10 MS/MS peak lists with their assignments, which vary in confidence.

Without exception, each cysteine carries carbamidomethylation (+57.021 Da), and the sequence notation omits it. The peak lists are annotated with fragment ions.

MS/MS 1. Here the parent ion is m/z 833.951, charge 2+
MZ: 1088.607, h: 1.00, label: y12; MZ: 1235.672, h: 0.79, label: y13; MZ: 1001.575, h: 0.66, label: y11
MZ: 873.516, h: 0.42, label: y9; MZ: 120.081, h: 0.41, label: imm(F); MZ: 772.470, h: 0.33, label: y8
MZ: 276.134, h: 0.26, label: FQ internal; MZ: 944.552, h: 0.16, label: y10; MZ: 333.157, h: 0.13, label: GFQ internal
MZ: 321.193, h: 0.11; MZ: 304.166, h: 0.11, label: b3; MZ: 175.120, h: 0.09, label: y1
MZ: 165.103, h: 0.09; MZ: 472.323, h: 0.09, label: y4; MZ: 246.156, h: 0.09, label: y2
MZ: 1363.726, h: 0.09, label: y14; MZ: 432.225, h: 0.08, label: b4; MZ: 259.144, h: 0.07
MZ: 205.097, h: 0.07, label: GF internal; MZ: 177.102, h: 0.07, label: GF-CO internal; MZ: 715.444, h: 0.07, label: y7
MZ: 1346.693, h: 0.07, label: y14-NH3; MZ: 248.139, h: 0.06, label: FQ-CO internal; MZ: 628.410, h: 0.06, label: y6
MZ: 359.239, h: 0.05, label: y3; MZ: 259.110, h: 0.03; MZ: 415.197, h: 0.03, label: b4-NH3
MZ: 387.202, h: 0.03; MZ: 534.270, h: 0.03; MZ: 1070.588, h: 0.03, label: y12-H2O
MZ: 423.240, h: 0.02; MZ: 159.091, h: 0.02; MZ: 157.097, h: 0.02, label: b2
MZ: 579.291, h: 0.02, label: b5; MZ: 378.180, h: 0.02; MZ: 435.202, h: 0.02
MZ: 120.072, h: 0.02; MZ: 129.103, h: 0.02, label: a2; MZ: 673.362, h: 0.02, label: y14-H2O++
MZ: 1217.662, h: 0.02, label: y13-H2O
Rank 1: VGFQFSGATGSGVLIAR (confidence 99%)
Formula: C75H119N21O22
Share of listed intensity explained: 92%
Cleavages seen: 14 of 16

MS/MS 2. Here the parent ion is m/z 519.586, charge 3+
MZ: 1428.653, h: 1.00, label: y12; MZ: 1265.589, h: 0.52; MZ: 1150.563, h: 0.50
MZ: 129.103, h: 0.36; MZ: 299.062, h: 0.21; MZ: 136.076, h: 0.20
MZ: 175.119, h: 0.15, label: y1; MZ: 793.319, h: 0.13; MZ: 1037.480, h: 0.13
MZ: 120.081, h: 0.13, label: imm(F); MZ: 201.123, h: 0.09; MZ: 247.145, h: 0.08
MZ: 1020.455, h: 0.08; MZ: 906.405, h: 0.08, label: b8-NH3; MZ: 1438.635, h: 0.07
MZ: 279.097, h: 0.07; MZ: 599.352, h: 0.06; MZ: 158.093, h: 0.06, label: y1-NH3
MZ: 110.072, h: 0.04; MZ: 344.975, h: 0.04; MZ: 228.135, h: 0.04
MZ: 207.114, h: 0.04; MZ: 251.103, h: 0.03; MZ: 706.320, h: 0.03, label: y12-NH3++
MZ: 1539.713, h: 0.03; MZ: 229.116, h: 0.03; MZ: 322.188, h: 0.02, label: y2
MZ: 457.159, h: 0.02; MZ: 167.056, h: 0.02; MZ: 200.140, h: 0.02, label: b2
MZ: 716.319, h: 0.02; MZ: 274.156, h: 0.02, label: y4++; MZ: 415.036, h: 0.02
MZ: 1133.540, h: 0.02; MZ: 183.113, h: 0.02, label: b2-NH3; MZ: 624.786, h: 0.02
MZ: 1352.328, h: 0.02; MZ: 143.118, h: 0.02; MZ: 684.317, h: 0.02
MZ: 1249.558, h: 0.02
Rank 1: KAWTM(+15.99)TTSSPQFR (confidence 90%)
Formula: C68H105N19O21S
Share of listed intensity explained: 34%
Cleavages seen: 5 of 12

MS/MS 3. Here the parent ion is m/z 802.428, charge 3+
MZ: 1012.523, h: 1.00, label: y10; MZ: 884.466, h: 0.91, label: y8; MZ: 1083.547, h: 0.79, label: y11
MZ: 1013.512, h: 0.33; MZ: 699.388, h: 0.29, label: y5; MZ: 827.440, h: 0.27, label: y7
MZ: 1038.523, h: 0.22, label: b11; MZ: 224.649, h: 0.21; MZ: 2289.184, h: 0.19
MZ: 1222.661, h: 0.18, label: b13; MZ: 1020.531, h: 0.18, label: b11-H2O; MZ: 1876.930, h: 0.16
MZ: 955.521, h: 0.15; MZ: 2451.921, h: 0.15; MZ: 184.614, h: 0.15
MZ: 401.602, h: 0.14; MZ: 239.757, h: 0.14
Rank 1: AAGPNWALLSGLAVAGAGGAYLFTR as its M+1 isotope (confidence 90%)
Formula: C111H170N30O30
Share of listed intensity explained: 70%
Cleavages seen: 7 of 24

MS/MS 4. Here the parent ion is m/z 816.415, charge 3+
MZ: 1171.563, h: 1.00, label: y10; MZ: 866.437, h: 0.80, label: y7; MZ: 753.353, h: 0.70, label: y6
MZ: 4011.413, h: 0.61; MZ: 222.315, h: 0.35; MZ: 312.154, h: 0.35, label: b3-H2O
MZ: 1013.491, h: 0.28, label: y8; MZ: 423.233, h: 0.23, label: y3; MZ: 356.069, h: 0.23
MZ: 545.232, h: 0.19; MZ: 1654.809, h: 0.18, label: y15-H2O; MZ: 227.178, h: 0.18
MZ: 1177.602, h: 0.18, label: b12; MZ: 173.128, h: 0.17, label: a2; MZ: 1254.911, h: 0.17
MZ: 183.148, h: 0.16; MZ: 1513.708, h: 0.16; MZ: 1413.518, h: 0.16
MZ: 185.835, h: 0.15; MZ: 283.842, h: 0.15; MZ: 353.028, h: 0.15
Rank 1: ISEAAGFVPTFGVGTFLTNDFTR (confidence 90%)
Formula: C113H167N27O34
Share of listed intensity explained: 59%
Cleavages seen: 6 of 22

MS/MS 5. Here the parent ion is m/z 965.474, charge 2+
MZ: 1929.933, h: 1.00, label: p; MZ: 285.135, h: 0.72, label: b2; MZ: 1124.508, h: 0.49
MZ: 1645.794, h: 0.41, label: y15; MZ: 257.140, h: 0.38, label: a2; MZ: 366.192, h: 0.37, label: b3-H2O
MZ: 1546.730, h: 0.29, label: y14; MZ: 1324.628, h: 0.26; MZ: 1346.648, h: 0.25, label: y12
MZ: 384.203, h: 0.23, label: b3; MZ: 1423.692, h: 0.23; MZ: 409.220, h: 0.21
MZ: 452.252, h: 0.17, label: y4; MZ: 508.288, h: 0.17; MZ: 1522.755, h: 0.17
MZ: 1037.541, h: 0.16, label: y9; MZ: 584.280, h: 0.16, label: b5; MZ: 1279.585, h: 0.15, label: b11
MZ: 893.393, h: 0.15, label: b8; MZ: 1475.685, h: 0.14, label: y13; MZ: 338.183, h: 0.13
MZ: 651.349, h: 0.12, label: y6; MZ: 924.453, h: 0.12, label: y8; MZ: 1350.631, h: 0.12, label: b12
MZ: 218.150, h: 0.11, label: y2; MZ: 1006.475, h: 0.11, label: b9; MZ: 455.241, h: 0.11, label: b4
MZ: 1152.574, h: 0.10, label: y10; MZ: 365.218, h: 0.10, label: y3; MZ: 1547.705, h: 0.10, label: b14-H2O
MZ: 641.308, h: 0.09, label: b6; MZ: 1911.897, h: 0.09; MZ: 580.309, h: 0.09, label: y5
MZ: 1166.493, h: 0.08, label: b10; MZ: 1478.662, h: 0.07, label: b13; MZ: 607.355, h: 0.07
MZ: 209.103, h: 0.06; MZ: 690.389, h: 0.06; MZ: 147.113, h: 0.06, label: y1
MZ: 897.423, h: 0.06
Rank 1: HFVAEGHDLCLAQSFAK (confidence 90%)
Formula: C86H128N24O25S
Share of listed intensity explained: 75%
Cleavages seen: 15 of 16

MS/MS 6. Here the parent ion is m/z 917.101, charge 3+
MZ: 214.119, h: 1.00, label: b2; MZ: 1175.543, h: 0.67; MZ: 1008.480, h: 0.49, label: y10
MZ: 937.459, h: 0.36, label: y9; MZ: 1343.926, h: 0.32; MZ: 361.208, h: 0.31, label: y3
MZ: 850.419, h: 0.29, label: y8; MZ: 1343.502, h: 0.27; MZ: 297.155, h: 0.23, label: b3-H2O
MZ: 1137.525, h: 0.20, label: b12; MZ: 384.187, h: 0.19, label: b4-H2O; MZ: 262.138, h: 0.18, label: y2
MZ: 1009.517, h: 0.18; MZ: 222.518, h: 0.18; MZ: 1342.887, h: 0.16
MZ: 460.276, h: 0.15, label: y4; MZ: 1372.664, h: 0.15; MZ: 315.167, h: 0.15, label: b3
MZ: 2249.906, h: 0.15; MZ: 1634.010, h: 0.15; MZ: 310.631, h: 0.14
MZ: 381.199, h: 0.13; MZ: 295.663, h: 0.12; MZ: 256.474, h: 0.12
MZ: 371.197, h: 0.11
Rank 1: NVTSPNGTTHAGLQSFEASGFADVVDK (confidence 90%)
Formula: C118H181N33O43
Share of listed intensity explained: 56%
Cleavages seen: 9 of 26

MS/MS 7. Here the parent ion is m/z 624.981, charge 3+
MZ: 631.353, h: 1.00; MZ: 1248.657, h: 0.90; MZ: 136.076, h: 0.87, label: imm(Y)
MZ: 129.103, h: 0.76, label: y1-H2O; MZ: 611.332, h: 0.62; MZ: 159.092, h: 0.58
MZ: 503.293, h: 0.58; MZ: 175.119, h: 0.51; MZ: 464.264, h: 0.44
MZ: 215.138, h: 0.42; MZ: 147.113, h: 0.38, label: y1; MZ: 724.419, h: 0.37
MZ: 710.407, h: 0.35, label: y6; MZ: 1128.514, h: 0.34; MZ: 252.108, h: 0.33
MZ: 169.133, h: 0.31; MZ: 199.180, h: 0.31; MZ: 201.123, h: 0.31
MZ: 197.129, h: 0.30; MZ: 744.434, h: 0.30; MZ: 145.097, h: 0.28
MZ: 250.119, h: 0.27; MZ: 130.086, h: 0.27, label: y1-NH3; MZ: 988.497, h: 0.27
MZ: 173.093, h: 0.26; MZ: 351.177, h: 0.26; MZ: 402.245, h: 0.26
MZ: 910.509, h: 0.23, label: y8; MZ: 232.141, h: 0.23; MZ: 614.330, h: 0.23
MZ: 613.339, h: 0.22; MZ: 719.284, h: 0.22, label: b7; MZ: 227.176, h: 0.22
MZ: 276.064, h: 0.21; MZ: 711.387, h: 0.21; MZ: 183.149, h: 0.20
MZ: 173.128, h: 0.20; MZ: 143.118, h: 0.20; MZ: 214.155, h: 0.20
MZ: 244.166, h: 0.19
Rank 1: TDDGKSDPFSISVYTLK (confidence 90%)
Formula: C83H129N19O30
Share of listed intensity explained: 21%
Cleavages seen: 4 of 16
Likely also present: HNVLFICDEIQTGIGR [z=3] - y1 175.119, y2 232.141, b2 252.108, b3 351.177, y4 402.245, b4 464.264, y5 503.293, b5 611.332, y6 631.353, b6 724.419, y7 744.434, b9 1128.514

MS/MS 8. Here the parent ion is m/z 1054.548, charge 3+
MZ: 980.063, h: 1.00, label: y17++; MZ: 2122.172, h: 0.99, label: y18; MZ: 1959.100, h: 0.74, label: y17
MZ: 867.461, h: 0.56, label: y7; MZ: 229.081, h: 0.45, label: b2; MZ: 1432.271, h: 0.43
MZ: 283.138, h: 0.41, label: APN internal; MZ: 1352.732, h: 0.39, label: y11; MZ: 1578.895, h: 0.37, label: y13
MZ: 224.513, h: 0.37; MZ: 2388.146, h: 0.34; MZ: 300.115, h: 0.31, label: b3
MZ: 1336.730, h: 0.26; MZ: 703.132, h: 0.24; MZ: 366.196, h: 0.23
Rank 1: (+42.01)-ADAPNATDELYPIAVLIDELKHDDVLLR (confidence 90%)
Formula: C141H225N35O47
Share of listed intensity explained: 74%
Cleavages seen: 7 of 27

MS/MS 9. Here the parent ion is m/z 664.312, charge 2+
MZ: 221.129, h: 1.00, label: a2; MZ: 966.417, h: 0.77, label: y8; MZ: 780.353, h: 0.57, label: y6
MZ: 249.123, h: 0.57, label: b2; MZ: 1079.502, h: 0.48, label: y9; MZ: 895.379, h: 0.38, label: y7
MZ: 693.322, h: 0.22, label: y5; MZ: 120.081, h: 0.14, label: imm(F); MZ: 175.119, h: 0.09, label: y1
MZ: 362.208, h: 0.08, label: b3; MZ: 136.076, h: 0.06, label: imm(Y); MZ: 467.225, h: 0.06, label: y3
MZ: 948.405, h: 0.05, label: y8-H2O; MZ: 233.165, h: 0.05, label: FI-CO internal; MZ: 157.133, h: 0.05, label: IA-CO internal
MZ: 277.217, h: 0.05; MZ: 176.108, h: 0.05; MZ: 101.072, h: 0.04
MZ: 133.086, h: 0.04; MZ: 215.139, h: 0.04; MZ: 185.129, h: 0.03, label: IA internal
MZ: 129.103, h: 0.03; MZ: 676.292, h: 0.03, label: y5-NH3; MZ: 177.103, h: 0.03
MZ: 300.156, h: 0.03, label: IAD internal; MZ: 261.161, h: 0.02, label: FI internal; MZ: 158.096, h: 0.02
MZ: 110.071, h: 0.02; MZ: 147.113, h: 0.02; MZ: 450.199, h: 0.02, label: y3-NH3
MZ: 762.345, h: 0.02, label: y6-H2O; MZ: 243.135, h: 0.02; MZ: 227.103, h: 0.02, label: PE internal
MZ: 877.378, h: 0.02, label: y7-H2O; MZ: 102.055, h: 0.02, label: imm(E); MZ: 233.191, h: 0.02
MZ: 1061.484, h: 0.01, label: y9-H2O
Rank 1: TFIADSPEYER (confidence 99%)
Formula: C59H86N14O21
Share of listed intensity explained: 93%
Cleavages seen: 7 of 10

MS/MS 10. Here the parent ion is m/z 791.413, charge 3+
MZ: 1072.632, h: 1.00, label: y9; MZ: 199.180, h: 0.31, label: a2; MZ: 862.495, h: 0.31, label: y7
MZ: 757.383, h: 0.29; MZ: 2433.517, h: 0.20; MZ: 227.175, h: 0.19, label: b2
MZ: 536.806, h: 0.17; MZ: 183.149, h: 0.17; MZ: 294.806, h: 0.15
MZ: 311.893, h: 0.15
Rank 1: LLEDEDDVAAQTPIWLTLTTK (confidence 60%)

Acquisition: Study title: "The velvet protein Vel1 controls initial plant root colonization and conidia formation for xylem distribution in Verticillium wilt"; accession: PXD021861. The sample is from Verticillium dahliae JR2. Digestion was done with trypsin. Data were collected on Q Exactive HF. Processing: isotope clusters collapsed and converted to charge 1; other peaks left as measured.